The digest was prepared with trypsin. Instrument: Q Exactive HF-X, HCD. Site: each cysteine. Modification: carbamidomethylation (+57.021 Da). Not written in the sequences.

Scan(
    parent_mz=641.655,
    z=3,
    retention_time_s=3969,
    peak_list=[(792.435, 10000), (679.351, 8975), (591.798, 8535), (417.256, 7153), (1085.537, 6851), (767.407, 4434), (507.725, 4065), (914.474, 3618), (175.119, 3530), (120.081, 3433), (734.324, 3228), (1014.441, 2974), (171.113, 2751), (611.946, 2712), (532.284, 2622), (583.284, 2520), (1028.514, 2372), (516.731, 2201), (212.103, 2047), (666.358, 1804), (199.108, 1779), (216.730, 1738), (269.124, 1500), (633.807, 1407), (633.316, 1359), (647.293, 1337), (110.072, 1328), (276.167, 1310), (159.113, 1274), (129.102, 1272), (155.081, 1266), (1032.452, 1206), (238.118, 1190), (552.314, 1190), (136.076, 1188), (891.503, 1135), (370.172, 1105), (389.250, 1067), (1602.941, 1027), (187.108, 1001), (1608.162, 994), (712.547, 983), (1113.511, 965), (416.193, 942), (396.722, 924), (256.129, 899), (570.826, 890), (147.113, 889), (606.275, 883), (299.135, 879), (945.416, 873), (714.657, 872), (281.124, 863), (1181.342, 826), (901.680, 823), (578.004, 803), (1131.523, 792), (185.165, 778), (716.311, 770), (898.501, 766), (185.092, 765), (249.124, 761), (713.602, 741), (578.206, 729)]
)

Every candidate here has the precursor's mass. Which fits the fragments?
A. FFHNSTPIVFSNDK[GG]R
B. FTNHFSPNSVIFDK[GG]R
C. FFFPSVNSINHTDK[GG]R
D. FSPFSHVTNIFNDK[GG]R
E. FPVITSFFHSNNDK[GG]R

Selected: B, FTNHFSPNSVIFDK[GG]R. b and y ions with a match: 5 for A, 15 for B, 3 for C, 4 for D and 5 for E.

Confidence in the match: 0.99
Fragment matches: 792.435 [y5] | 679.351 [y4] | 417.256 [y2] | 507.725 [b9-H2O^2] | 175.119 [y1] | 120.081 [immonium F] | 734.324 [b6] | 1014.441 [b9-H2O] | 532.284 [y3] | 516.731 [b9^2] | 212.103 [internal-PN] | 647.293 [b5] | 110.072 [immonium H] | 159.113 [internal-SV-CO] | 1032.452 [b9] | 891.503 [y6] | 187.108 [internal-SV] | 1113.511 [b10-H2O] | 416.193 [b7^2] | 396.722 [y5^2] | 299.135 [internal-SPN] | 945.416 [b8] | 281.124 [internal-SPN-H2O] | 1131.523 [b10] | 716.311 [b6-H2O] | 185.092 [internal-SP] | 249.124 [b2]